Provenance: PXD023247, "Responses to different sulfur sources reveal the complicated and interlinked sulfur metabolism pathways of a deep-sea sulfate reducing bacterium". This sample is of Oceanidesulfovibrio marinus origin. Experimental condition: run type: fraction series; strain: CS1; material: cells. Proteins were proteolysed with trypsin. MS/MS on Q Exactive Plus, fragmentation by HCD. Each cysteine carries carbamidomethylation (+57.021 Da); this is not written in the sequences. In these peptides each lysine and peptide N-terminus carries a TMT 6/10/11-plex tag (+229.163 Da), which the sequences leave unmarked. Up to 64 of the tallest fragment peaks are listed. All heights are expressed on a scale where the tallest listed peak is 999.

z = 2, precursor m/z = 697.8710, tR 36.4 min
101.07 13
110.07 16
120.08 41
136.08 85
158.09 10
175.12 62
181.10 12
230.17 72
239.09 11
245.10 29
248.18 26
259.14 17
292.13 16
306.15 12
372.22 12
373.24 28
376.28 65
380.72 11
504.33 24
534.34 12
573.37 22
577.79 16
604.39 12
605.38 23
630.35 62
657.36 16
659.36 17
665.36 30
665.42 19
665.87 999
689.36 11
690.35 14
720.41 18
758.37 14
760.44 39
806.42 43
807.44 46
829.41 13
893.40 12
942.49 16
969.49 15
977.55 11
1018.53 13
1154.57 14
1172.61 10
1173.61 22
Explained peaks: 665.87 precursor-CH4SO++, 230.17 intact tag, 175.12 y1, 573.37 y5, 259.14 y2-NH3, 942.49 b7-CH4SO, 758.37 b5-CH4SO, 829.41 b6-CH4SO, 1018.53 y9, 893.40 b6, 372.22 y3-NH3, 689.36 precursor-NH3++, 158.09 y1-NH3
ID: M[Oxidation]NAMEAILTR
Confidence: 85%
Next best: none
Modified residues: oxidation on M1 | Molecular formula: C55[13C]4H104N15[15N]O18S2 | Intensity explained: 61% | From protein: Nitroreductase family protein (E8L03_03980, A0ABX6NC07) | Location: 1-10 | Residues whose order the peaks leave open: N2-E5, I7-T9